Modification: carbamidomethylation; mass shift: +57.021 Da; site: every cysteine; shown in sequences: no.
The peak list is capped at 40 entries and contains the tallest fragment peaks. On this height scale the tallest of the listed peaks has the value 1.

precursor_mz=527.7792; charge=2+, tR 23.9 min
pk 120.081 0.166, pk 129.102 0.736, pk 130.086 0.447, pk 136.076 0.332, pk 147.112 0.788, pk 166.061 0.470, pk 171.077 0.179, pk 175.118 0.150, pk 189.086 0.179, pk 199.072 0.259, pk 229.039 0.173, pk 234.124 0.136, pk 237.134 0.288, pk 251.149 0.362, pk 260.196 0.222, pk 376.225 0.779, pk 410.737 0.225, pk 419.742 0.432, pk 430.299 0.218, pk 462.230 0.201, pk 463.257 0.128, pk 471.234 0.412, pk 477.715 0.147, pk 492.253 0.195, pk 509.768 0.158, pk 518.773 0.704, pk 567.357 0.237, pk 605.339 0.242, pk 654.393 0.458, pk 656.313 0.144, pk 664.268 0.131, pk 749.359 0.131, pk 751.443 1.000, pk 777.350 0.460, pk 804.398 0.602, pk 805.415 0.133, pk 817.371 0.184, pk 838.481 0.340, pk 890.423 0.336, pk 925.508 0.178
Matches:
1. ESSPSHGLLK (prob. 99%)
Modifications: none; Formula: C45H75N13O16; Theoretical neutral mass: 1053.5455 Da; Error: -1.5 ppm; Bonds covered: 8 of 9; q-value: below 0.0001; Source protein: Deubiquitinating protein VCPIP1 (VCPIP1, Q96JH7); Taxon: Homo sapiens; Neutral mass: 1053.544 Da
Matched peaks: 129.102: y1-H2O+, 130.086: y1-NH3+, 147.112: y1+, 189.086: a2+, 199.072: b2-H2O+, 260.196: y2+, 376.225: y7++, 410.737: y8-H2O++, 419.742: y8++, 430.299: y4+, 463.257: y9++, 492.253: PSHGL internal, 518.773: parent-H2O++, 567.357: y5+, 605.339: PSHGLL internal, 654.393: y6+, 664.268: b7-H2O+, 751.443: y7+, 777.350: b8-H2O+, 838.481: y8+, 925.508: y9+

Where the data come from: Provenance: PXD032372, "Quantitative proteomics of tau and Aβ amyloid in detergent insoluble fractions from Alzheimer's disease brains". Derived from Homo sapiens. Conditions of this sample: material: frontal cortex; clinical group: Alzheimer's disease. For digestion, trypsin was used. Instrument used: Orbitrap Eclipse. Fragmentation used: HCD.